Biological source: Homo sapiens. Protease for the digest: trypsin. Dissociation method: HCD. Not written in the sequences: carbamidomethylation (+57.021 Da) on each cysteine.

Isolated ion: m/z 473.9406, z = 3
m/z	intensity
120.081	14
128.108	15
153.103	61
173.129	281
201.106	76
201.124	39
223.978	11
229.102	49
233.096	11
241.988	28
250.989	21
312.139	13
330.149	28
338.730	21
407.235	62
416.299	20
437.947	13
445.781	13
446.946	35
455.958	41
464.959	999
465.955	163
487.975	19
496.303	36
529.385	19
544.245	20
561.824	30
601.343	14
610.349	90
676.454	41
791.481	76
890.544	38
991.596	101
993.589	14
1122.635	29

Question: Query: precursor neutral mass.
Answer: From (m/z − 1.00728) × 3 we get 1418.800 Da.

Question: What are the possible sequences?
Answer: SIPMTVDFIRLK (prob. 0.99)

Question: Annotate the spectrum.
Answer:
120.081  imm F
173.129  a2
201.124  b2
312.139  int PMT-H2O
330.149  int PMT
338.730  y5 2+
407.235  y10 3+
416.299  y3
445.781  y7 2+
496.303  y8 2+
529.385  y4
544.245  int PMTVD
561.824  y9 2+
601.343  y10-H2O 2+
610.349  y10 2+
676.454  y5
791.481  y6
890.544  y7
991.596  y8
1122.635  y9